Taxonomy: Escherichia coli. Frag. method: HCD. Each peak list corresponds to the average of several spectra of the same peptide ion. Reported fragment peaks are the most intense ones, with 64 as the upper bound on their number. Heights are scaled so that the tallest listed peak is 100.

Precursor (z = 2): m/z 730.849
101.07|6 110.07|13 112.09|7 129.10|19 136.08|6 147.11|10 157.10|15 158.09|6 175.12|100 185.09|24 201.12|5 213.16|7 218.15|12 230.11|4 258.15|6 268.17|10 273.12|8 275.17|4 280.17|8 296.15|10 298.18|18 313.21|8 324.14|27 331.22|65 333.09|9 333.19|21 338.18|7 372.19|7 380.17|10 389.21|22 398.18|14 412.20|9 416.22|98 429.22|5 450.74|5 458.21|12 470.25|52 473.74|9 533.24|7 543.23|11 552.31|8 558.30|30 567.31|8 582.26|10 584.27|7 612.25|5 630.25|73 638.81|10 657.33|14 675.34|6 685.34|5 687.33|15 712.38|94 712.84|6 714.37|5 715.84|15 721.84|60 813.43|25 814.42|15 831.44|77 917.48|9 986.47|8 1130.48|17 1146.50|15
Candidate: SPIC(+57.02)GN(+0.98)SIGQDRR
Confidence: secure, 99%
Competing matches: n/a
Modifications: carbamidomethylation on C4 and deamidation on N6 | Chemical formula: C57H97N21O22S | Source protein: Oligoribonuclease (orn, P0A784) | Species: Escherichia coli | Residues whose order the peaks leave open: S7-D11
Fragment matches: 101.07: Imm-Q | 112.09: Imm-R-NH3 | 157.10: a2 | 158.09: y1-NH3 | 175.12: y1 | 185.09: b2 | 201.12: internal-SI | 258.15: internal-SIG | 280.17: b3-H2O | 298.18: b3 | 313.21: y2-H2O | 331.22: y2 | 333.09: internal-C(+57.02)GN(+0.98) | 416.22: y7(2+) | 429.22: y3-NH3 | 458.21: b4 | 473.74: y8(2+) | 543.23: internal-PIC(+57.02)GN(+0.98) | 582.26: y10(2+) | 612.25: b6-H2O | 630.25: b6 | 638.81: y11(2+) | 687.33: y12(2+) | 721.84: prec-H2O(2+) | 813.43: y7-H2O | 814.42: y7-H2O isotope | 831.44: y7 | 986.47: y9-NH3 | 1130.48: b11 | 1146.50: y10-NH3